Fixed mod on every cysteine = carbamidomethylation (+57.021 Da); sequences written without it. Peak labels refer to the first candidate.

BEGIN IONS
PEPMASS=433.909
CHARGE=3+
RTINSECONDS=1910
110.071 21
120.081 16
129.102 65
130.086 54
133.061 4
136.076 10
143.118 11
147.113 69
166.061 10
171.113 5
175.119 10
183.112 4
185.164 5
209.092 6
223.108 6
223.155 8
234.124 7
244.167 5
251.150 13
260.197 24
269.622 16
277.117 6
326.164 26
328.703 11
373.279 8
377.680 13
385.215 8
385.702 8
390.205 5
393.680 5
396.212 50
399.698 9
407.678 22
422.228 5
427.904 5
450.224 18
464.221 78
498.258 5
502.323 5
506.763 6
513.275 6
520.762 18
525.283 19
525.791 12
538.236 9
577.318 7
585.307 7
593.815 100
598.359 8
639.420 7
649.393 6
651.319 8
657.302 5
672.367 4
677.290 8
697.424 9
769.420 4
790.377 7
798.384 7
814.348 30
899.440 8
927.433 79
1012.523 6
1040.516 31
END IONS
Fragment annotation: y1 +K 147.113 | y2 +L 260.197 | y3 +I 373.279 | y4 +E 502.323 | y5 +F 649.393 | y8 2+ +RED 525.283 | y9 2+ +H 593.815 | y9 3+ 396.212 | b2 +LH 251.150 | b5 +RED 651.319 | b5 2+ 326.164 | b6 +F 798.384 | b6 2+ 399.698 | b7 +E 927.433 | b7 2+ 464.221 | b8 +I 1040.516 | b8 2+ 520.762 | y1-H2O 129.102 | y1-NH3 130.086 | y9-NH3 2+ 585.307 | a2 223.155 | a7 899.440 | a8 1012.523 | precursor-H2O 3+ 427.904 | int FE 277.117 | int FEI 390.205 | int HRED 538.236 | H immonium 110.071 | F immonium 120.081
Sequence: LHREDFEILK
Probability correct: 0.50
Close rivals: LHREDFEIIK (confidence 0.50)

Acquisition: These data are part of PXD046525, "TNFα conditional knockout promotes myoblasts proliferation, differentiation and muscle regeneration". organism=Mus musculus. Sample details: material: primary myoblasts; genotype: floxed control (Tnf flox); time: 2 days differentiation; extract: nuclear protein fraction. Cleaved with trypsin. Acquisition: HCD on Orbitrap Exploris 480.